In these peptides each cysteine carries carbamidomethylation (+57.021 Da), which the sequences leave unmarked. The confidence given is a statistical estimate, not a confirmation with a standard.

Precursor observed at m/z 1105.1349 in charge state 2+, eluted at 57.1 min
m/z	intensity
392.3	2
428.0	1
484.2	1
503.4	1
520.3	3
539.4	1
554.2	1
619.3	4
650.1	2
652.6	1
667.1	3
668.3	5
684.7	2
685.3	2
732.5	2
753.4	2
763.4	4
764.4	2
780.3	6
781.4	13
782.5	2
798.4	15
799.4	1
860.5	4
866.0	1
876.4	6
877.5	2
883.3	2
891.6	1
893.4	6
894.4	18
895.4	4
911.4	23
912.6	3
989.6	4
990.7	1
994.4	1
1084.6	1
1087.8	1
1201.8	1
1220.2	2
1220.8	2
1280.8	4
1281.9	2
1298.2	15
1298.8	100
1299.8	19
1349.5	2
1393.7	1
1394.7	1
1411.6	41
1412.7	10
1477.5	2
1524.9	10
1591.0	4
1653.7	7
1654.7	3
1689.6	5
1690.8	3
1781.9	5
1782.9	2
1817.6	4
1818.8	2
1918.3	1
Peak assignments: [(520.3, "y5"), (619.3, "y6"), (732.5, "y7"), (860.5, "y8"), (989.6, "y9"), (1298.8, "y12"), (650.1, "y12^2"), (1411.6, "y13"), (1524.9, "y14"), (1781.9, "y16"), (685.3, "b6"), (798.4, "b7"), (911.4, "b8"), (1220.8, "b11"), (1591.0, "b14"), (1280.8, "y12-H2O"), (668.3, "b6-NH3"), (780.3, "b7-H2O"), (781.4, "b7-NH3"), (893.4, "b8-H2O"), (894.4, "b8-NH3"), (782.5, "b7-NH3 M+1"), (799.4, "b7 M+1"), (895.4, "b8-NH3 M+1"), (912.6, "b8 M+1"), (1281.9, "y12-H2O M+1"), (1299.8, "y12 M+1"), (1412.7, "y13 M+1"), (1782.9, "y16 M+1")]
Potential peptides:
1) ISNIQEILPVLEQIVQTGSK: very likely
Modified residues: none | Calculated mass: 2208.2365 Da | Backbone bonds with an ion: 9 of 19 | Source protein: Chaperonin GroEL (groL, A0A1F2PEH1) | Observed mass: 2208.255 Da | Stretches of unproven order: I1-I4, Q5-E6, P9-L11, Q16-K20

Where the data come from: Organisms in this study: Acetobacterium wieringae and Anaerotignum neopropionicum DSM 3847. Sample details: strain: Acetobacterium wieringae strain JM + Anaerotignum neopropionicum DSM 3847; material: cell pellet; treatment: carbon monoxide with 20 mM acetate; medium: basal medium with 1 mM formate, 0.1 g/L yeast extract, 20 mM acetate, CO/N2/CO2 (50:30:20) headspace; time: day 4; extract: SDS lysate, in-gel trypsin digest; fraction: gel slice 2. Protease used: trypsin. Recorded with CID fragmentation (instrument: LTQ Orbitrap). Fragment tolerance: 0.5 m/z.